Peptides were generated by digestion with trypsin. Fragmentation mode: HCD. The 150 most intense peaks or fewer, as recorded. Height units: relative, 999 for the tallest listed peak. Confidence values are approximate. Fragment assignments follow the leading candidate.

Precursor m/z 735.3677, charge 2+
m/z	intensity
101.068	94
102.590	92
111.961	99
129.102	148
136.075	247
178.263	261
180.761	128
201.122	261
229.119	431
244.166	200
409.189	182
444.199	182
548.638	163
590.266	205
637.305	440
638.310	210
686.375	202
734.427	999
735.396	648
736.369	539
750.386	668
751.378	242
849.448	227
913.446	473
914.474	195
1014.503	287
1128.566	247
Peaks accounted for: 409.189 -> y_3, 637.305 -> y_5, 750.386 -> y_6, 913.446 -> y_7, 1014.503 -> y_8, 229.119 -> b_2, 849.448 -> y_7-CH4SO, 201.122 -> a_2, 136.075 -> immonium Y, 638.310 -> y_5+i
Suggested sequence: IDLNTYIIDM[Oxidation]SR
Confidence: confident, 99%
Other candidates: none close
Chemical formula: C63H104N16O22S
Matched intensity: 42%
Bond coverage: 6 of 11
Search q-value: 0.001
Observed mass: 1468.721 Da